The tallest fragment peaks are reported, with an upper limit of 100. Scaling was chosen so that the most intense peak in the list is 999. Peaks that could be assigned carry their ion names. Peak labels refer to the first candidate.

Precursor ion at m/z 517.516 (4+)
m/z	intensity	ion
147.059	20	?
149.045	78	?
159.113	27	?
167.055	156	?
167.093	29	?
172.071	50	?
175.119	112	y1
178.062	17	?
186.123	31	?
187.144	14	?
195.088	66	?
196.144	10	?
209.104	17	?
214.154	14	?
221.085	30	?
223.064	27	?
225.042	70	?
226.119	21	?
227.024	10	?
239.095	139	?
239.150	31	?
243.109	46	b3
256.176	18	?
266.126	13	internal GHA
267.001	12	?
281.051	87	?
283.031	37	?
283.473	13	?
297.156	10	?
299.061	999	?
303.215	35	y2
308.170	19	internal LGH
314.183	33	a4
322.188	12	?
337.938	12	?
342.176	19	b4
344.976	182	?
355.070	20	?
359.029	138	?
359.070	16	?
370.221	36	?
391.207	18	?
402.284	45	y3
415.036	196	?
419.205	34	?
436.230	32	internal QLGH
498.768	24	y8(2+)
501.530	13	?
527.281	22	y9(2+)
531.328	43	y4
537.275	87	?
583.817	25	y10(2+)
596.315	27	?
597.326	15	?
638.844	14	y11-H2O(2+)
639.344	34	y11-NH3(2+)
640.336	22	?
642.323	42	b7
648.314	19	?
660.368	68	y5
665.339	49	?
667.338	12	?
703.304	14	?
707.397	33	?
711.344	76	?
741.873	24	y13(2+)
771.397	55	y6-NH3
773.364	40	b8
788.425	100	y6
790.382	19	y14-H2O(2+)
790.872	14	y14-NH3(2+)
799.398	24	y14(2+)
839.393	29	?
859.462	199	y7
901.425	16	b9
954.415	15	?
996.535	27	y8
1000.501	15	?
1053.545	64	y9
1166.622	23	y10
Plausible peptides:
1) AGNVKDGMQLGHAQEEVKR [confident]
PTMs: none; Calculated mass: 2066.0327 Da; Share of listed intensity explained: 28%; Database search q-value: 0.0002; Protein match: Uncharacterized protein (RRG08_050156, A0AAE1ADZ3); Taxon: Elysia crispata; Observed mass: 2066.035 Da

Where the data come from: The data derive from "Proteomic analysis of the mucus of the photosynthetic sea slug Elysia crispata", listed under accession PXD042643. Origin (species): Elysia crispata. Sample details: material: mucus; time: adult. The proteins had been digested by trypsin. Acquisition details: instrument Q Exactive, fragmentation HCD.